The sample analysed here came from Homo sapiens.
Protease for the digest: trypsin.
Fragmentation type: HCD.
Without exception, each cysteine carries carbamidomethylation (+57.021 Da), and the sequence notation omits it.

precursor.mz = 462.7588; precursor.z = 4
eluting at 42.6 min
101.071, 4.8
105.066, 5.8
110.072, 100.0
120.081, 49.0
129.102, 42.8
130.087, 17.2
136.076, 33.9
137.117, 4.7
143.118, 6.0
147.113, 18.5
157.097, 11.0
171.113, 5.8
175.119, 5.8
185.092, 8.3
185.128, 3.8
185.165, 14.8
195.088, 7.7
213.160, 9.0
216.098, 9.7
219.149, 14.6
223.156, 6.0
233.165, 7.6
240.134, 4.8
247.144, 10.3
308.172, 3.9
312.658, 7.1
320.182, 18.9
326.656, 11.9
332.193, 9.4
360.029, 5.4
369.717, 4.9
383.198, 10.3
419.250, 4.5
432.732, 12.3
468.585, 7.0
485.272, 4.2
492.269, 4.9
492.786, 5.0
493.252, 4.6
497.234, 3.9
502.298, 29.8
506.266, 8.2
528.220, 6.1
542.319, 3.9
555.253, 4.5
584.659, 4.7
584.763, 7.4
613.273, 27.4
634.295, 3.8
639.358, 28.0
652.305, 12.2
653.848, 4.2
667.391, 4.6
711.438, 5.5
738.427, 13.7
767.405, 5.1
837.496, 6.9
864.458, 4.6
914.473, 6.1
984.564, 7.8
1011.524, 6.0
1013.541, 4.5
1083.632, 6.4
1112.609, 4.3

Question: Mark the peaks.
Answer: 101.07 is Imm-Q, 110.07 is Imm-H, 120.08 is Imm-F, 129.10 is y1-H2O, 130.09 is y1-NH3, 143.12 is int. GI-CO, 147.11 is y1, 157.10 is a2, 171.11 is int. GI, 185.09 is b2, 185.17 is int. IV-CO, 195.09 is int. HG, 213.16 is int. IV, 216.10 is int. SQ, 219.15 is int. VF-CO, 247.14 is int. VF, 308.17 is int. HGI, 320.18 is y6++, 326.66 is b6++, 332.19 is y3, 369.72 is y7++, 383.20 is b7++, 419.25 is y8++, 432.73 is b8++, 468.59 is b13+++, 485.27 is y5-NH3, 492.79 is y9++, 497.23 is b5-H2O, 502.30 is y5, 506.27 is b9++, 542.32 is y10++, 634.30 is b6-H2O, 639.36 is y6, 652.31 is b6, 667.39 is y12++, 738.43 is y7, 837.50 is y8, 864.46 is b8, 984.56 is y9, 1011.52 is b9, 1083.63 is y10

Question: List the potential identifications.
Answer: PSQTTHIVFVVHGIGQK (prob. 0.99)

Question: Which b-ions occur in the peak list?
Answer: b2, b6, b7, b8, b9 and b13.

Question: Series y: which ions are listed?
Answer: y1, y3, y5, y6, y7, y8, y9, y10 and y12.

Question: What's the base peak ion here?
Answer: At m/z 110.072: Imm-H, corresponding to the immonium ion of histidine.

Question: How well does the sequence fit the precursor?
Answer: A theoretical m/z of 462.7586 puts the error at +0.4 ppm.